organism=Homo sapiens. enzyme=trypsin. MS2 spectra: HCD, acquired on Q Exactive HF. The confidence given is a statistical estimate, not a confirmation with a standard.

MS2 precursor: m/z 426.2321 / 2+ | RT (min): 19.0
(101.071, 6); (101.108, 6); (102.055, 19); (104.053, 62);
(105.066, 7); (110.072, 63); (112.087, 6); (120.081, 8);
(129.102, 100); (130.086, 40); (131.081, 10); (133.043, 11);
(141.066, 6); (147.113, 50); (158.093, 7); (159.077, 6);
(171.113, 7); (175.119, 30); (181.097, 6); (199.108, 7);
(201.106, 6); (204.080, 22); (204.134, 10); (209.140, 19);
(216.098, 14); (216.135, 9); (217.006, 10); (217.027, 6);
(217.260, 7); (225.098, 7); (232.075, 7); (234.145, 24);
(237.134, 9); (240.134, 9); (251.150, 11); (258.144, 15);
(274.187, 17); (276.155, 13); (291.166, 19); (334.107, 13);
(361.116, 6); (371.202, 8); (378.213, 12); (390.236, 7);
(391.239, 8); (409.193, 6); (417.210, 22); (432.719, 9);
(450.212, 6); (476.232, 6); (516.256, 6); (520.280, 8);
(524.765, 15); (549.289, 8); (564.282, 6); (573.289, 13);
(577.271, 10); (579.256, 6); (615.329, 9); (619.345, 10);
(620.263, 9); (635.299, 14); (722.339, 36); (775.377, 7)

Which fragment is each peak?
y1 +K 147.113; y2 +S 234.145; y5 +HLM 615.329; b2 +HV 237.134; y1-H2O 129.102; y1-NH3 130.086; y2-H2O 216.135; a2 209.140; imm(K) 101.108; imm(M) 104.053; imm(H) 110.072

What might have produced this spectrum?
1. HVHLMSK, 0.95